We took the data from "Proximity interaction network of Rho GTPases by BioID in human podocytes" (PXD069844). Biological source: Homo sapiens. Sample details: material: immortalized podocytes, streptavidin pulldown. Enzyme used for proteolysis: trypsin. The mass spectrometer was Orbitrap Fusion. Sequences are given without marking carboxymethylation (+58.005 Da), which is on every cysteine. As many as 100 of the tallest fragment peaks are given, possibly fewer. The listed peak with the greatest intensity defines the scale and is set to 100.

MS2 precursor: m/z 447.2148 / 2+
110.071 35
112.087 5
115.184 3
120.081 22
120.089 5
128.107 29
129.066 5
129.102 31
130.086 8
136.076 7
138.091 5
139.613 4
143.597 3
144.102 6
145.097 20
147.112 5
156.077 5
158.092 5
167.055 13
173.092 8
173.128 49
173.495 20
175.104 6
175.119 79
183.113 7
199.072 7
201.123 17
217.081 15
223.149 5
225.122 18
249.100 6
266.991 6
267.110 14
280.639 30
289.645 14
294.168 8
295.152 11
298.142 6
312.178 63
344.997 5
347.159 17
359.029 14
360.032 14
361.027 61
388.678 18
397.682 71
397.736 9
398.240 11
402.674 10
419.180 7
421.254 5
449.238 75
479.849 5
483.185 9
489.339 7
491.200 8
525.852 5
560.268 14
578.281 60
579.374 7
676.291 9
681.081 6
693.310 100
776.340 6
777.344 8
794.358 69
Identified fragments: 693.310 is y5, 175.119 is y1, 449.238 is y3, 397.682 is y6^2, 794.358 is y6, 312.178 is y2, 578.281 is y4, 173.128 is a2, 110.071 is H immonium, 280.639 is y4-H2O^2, 388.678 is y6-H2O^2, 347.159 is y5^2, 201.123 is b2, 217.081 is internal TD, 289.645 is y4^2, 560.268 is y4-H2O, 267.110 is internal EH, 295.152 is y2-NH3, 483.185 is internal TDEH, 294.168 is y2-H2O, 183.113 is b2-H2O, 199.072 is internal TD-H2O, 776.340 is y6-H2O, 298.142 is b3-H2O, 249.100 is internal EH-H2O, 158.092 is y1-NH3, 112.087 is R-NH3 immonium
Interpretation: VTDEHHR 99%
PTMs: none
Theoretical neutral mass: 892.4151 Da
Error: -0.1 ppm
Explained intensity: 66%
Bond coverage: 6 of 6
From protein: Cell growth-regulating nucleolar protein (LYAR, Q9NX58)
Specificity: one end was not made by the enzyme
Residues the ladder does not order: none